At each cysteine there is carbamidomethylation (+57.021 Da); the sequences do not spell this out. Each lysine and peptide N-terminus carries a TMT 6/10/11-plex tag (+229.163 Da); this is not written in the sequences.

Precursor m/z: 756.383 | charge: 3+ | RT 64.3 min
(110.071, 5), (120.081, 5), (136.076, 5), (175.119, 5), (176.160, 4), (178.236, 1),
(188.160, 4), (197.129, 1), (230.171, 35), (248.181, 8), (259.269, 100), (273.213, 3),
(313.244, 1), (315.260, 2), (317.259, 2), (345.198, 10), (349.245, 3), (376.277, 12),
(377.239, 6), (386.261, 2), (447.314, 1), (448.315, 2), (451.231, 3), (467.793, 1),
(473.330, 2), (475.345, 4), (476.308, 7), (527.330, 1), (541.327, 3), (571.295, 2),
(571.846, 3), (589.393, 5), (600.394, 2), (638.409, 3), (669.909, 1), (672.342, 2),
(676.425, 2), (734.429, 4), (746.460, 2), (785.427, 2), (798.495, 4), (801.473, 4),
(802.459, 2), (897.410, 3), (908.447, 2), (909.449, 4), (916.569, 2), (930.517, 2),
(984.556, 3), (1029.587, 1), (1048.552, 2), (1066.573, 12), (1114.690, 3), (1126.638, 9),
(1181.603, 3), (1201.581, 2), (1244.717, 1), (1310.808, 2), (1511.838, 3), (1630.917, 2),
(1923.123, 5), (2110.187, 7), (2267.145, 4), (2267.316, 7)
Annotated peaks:
120.081 imm F
136.076 imm Y
175.119 y1
230.171 tag ion
349.245 a1
377.239 b1
448.315 a2
451.231 y3
476.308 b2
589.393 b3
676.425 b4
1066.573 y6
1181.603 y7
1201.581 b8
2267.145 precursor
Call: FVLSCSYN[Deamidated]EKEFER (0.99)
Mods: deamidation on N8
Elemental formula: C96[13C]8H157N21[15N]2O31S
Bonds covered: 8 of 13
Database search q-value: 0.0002
Residues the ladder does not order: C5-Y7, E9-E11, F12-E13

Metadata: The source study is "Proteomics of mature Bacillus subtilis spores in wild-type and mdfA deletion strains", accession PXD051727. Organism of origin: Bacillus subtilis PY79. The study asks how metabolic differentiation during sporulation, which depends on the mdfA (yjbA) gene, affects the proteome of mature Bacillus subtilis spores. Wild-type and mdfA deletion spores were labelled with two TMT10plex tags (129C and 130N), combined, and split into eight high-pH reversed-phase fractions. Sample conditions: strain: PY79; material: mature spores; extract: high pH reversed-phase peptide fraction; fraction: 4. Enzyme: trypsin. Acquisition instrument: Orbitrap Fusion.